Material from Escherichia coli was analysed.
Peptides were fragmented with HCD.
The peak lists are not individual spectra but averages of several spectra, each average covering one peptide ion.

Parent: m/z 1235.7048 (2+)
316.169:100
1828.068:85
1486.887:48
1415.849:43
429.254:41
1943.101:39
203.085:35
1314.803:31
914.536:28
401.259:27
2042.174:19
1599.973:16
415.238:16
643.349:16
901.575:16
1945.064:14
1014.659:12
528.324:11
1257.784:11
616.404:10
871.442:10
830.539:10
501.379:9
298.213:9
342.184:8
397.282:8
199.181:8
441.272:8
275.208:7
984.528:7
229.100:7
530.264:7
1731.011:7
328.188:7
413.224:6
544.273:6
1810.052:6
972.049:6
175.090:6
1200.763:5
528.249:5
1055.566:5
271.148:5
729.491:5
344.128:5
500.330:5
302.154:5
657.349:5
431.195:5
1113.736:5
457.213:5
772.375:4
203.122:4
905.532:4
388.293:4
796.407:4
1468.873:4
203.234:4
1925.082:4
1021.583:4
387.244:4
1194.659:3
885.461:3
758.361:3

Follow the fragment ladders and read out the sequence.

Neutral mass 2469.395 Da (precursor m/z 1235.7048, 2+).

The y series is read from the C-terminus and starts from water plus a proton (19.018):
y2 275.208: +256.190 = a gap consistent with K + K
y3 388.293: +113.085 = L/I
y4 501.379: +113.086 = L/I
y5 616.404: +115.025 = D
y6 729.491: +113.087 = L/I
y7 830.539: +101.048 = T
y8 901.575: +71.036 = A
y9 1014.659: +113.084 = L/I
y10 1113.736: +99.077 = V
y11 1200.763: +87.027 = S
y12 1257.784: +57.021 = G
y13 1314.803: +57.019 = G
y14 1415.849: +101.046 = T
y15 1486.887: +71.038 = A
y16 1599.973: +113.086 = L/I
y17 1731.011: +131.038 = M
y18 1828.068: +97.057 = P
y19 1943.101: +115.033 = D
y20 2042.174: +99.073 = V
Intact peptide (MH+) less the final y ion: 428.23 = a gap, left open

b series, reading in from the N-terminus, initial value a proton (1.007):
b2 203.085: +202.078 = a mass that would fit A + M, or C + V, or D + S, or T + T
b3 316.169: +113.084 = L/I
b4 429.254: +113.085 = L/I
b5 528.324: +99.070 = V
b6 643.349: +115.025 = D
b8 871.442: +228.093 = a mass that would fit D + L/I, or E + V, or M + P, or N + N
b9 984.528: +113.086 = L/I
b10 1055.566: +71.038 = A

That gives <202.078>LLVDPMLATGGSVLATLDLL<256.190>; these steps do not settle the rest. L is written for L/I.

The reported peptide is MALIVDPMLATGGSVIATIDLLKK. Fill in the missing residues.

Gap 202.078 -> MA (202.078)
Gap 256.190 -> KK (256.190)
Whole peptide: calculated 2469.395 Da, measured 2469.395.

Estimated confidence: near certain
Fragment ions: y2 = 275.208 | y3 = 388.293 | y4 = 501.379 | y5 = 616.404 | y6 = 729.491 | y7 = 830.539 | y8 = 901.575 | y9 = 1014.659 | y10 = 1113.736 | y11 = 1200.763 | y12 = 1257.784 | y13 = 1314.803 | y14 = 1415.849 | y15 = 1486.887 | y16 = 1599.973 | y17 = 1731.011 | y18 = 1828.068 | y18^2+ = 914.536 | y19 = 1943.101 | y19^2+ = 972.049 | y20 = 2042.174 | y20^2+ = 1021.583 | b2 = 203.085 | b3 = 316.169 | b4 = 429.254 | b5 = 528.324 | b6 = 643.349 | b8 = 871.442 | b9 = 984.528 | b10 = 1055.566 | y15-H2O = 1468.873 | y18-H2O = 1810.052 | y18-H2O^2+ = 905.532 | y19-H2O = 1925.082 | a2 = 175.090 | a4 = 401.259 | a5 = 500.330 | PM internal = 229.100 | ALI internal = 298.213 | IVD internal = 328.188 | PML internal = 342.184 | DPM internal = 344.128 | ALIV internal = 397.282 | PMLA internal = 413.224 | LIVD internal = 441.272 | DPML internal = 457.213